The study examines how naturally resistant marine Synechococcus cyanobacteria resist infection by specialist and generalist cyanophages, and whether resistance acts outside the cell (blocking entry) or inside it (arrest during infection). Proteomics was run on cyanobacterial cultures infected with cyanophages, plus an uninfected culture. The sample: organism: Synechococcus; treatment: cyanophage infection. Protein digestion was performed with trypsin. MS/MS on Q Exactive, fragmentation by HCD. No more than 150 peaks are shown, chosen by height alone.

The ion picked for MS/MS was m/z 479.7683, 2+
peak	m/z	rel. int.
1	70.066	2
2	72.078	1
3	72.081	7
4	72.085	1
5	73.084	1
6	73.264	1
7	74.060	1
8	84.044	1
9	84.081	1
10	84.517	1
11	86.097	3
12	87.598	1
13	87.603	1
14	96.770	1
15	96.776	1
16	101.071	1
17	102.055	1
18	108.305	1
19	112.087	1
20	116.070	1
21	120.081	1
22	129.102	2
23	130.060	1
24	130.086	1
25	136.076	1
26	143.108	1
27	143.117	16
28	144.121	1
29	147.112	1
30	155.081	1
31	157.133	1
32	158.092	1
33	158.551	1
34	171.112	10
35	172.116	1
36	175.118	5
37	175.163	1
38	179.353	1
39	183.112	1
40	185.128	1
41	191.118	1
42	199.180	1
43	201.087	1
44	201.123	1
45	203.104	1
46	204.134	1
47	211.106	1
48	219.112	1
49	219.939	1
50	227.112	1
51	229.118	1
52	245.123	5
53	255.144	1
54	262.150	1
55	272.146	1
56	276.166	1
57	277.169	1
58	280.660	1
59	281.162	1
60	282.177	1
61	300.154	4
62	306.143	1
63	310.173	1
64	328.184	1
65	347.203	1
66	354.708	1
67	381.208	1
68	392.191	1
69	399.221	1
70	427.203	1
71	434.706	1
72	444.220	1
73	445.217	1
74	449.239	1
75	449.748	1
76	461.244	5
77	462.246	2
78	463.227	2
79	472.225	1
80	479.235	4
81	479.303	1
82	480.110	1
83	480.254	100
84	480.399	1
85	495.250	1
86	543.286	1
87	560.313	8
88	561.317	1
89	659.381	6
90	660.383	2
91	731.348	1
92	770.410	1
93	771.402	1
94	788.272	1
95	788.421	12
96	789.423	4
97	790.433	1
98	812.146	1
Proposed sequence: AVEVVNATR
Assignment confidence: 99%
Modified residues: none | Calculated monoisotopic mass: 957.5243 Da | Mass error: -2.4 ppm | Share of listed intensity explained: 41% | Bonds covered: 7 of 8 | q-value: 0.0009 | Measured neutral mass: 957.522 Da
Identified fragments: 72.081: imm. V | 73.084: imm. V M+1 | 74.060: imm. T | 84.044: imm. E-H2O | 102.055: imm. E | 112.087: imm. R-NH3 | 143.117: a2+ | 144.121: a2+ M+1 | 158.092: y1-NH3+ | 171.112: b2+ | 172.116: b2+ M+1 | 175.118: y1+ | 201.123: int(VE-CO) | 211.106: int(VE-H2O) | 229.118: int(VE) | 272.146: y5-NH3++ | 276.166: y2+ | 277.169: y2+ M+1 | 280.660: y5++ | 281.162: y5++ M+1 | 300.154: b3+ | 310.173: int(VEV-H2O) | 328.184: int(VEV) | 347.203: y3+ | 381.208: b4-H2O+ | 399.221: b4+ | 444.220: y4-NH3+ | 461.244: y4+ | 462.246: y4+ M+1 | 543.286: y5-NH3+ | 560.313: y5+ | 561.317: y5+ M+1 | 659.381: y6+ | 660.383: y6+ M+1 | 770.410: y7-H2O+ | 771.402: y7-NH3+ | 788.421: y7+ | 789.423: y7+ M+1 | 790.433: y7+ M+2